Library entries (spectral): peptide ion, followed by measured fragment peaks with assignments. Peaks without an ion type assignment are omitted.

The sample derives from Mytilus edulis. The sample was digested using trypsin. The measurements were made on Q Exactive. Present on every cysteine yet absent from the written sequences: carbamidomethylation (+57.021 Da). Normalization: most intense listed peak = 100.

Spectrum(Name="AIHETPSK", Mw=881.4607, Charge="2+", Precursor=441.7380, peaks={70.0656: (40, "immonium P"), 74.0605: (16, "immonium T"), 84.0448: (16, "immonium E-18"), 84.0812: (100, "immonium K-17"), 86.0968: (60, "immonium L/I"), 101.1078: (3, "immonium K"), 102.0551: (5, "immonium E"), 110.0714: (73, "immonium H"), 129.1022: (87, "y(1)-18"), 130.0863: (29, "y(1)-17"), 147.1127: (37, "y(1)"), 157.1335: (45, "a(2)"), 216.1338: (4, "y(2)-18"), 226.1191: (4, "b(4)^2+"), 234.1444: (9, "y(2)"), 239.1139: (3, "HE-28 internal"), 267.1074: (20, "HE internal"), 304.1759: (3, "b(3)-18"), 313.1884: (3, "y(3)-18"), 322.1872: (15, "b(3)"), 331.1982: (21, "y(3)"), 349.6769: (65, "y(6)^2+"), 368.1559: (16, "HET internal"), 406.2179: (4, "y(7)^2+"), 432.2432: (15, "y(4)"), 451.2289: (4, "b(4)"), 465.2071: (2, "HETP internal"), 543.2719: (3, "y(5)-18"), 552.2734: (3, "b(5)"), 561.2886: (14, "y(5)"), 698.3482: (16, "y(6)")})
Estimated confidence: very high, 99%

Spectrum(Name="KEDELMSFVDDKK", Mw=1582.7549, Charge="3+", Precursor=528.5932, peaks={120.0807: (100, "immonium F"), 129.1021: (83, "y(1)-18"), 130.0860: (10, "y(1)-17"), 147.1126: (21, "y(1)"), 207.1132: (33, "SF-28 internal"), 230.1494: (5, "a(2)"), 235.1064: (19, "SF internal"), 240.1337: (11, "b(2)-18"), 244.1288: (17, "y(4)-18^2+"), 245.0759: (12, "ED internal"), 257.1963: (11, "y(2)-18"), 258.1440: (14, "b(2)"), 275.2072: (49, "y(2)"), 330.1298: (12, "VDD internal"), 356.1465: (5, "b(3)-17"), 358.1590: (6, "DEL internal"), 359.1569: (13, "DDK internal"), 373.1710: (14, "b(3)"), 374.1183: (16, "EDE internal"), 390.2343: (29, "y(3)"), 474.2166: (5, "a(4)"), 484.2025: (10, "b(4)-18"), 485.1872: (13, "b(4)-17"), 487.2512: (13, "y(4)-18"), 502.2137: (33, "b(4)"), 505.2615: (61, "y(4)"), 587.3052: (25, "y(5)-17"), 597.2859: (20, "b(5)-18"), 598.2733: (11, "b(5)-17"), 604.3293: (68, "y(5)"), 615.2969: (78, "b(5)"), 746.3394: (28, "b(6)"), 751.3984: (42, "y(6)"), 815.3580: (14, "b(7)-18"), 820.4177: (5, "y(7)-18"), 833.3697: (19, "b(7)"), 838.4280: (79, "y(7)"), 969.4767: (11, "y(8)"), 980.4413: (11, "b(8)")})
Estimated confidence: very high, 99%

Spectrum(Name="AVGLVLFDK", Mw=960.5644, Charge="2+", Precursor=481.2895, peaks={72.0812: (79, "immonium V"), 84.0811: (11, "immonium K-17"), 86.0967: (47, "immonium L/I"), 88.0392: (1, "immonium D"), 120.0807: (23, "immonium F"), 129.1021: (14, "y(1)-18"), 130.0859: (6, "y(1)-17"), 143.1176: (100, "a(2)"), 147.1123: (14, "y(1)"), 171.1125: (30, "b(2)"), 185.1640: (5, "LV-28 internal"), 213.1591: (6, "LV internal"), 228.1336: (10, "b(3)"), 244.1274: (2, "y(2)-18"), 262.1388: (16, "y(2)"), 270.1804: (27, "VGL internal"), 313.2223: (5, "a(4)"), 341.2161: (2, "b(4)"), 376.1847: (2, "LFD internal"), 383.2638: (7, "GLVL internal"), 409.2071: (23, "y(3)"), 522.2917: (16, "y(4)"), 621.3605: (12, "y(5)"), 734.4468: (2, "y(6)"), 791.4637: (29, "y(7)")})
Estimated confidence: very high, 99%